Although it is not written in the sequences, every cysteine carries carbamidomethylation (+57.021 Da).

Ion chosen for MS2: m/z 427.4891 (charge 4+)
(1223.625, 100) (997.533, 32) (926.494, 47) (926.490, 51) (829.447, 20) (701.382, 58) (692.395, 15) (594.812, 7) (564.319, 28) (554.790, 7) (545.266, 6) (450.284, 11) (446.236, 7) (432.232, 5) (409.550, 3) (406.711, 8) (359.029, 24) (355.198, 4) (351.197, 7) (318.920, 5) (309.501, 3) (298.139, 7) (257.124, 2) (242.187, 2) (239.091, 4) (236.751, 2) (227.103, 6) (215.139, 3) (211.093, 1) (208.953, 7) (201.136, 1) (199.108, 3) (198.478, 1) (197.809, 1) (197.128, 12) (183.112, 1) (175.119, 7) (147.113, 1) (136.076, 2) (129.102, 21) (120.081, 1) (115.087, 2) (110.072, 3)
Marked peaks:
175.119  y1 +R
450.284  y3 +FK
564.319  y4 +N
701.382  y5 +H
351.197  y5^2+
829.447  y6 +Q
926.494  y7 +P
309.501  y7^3+
997.533  y8 +A
1223.625  y10 +PE
406.711  y6-NH3^2+
554.790  y9-H2O^2+
692.395  b6-H2O
215.139  a2
199.108  internal PE-CO
227.103  internal PE
242.187  internal IK
298.139  internal PEA
355.198  internal KPE
110.072  immonium H
120.081  immonium F
Match: EIIKPEAPQHNFKR
Chance of being right: 0.99
Modifications: none | Precursor mass error: +0.5 ppm | Share of listed intensity explained: 69% | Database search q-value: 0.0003 | Neutral mass: 1705.927 Da | Residues the ladder does not order: E1-K4, P5-E6, F12-K13

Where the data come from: Sampled organism(s): Chlamydomonas reinhardtii. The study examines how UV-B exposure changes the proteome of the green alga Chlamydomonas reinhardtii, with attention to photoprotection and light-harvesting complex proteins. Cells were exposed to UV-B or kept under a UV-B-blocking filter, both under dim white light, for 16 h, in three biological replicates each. Recorded for this sample: material: cells, membrane-enriched pellet; treatment: control (UV-B blocked); time: 16 h; medium: High Salt Medium. Cleavage enzyme: trypsin. MS used: Q Exactive HF.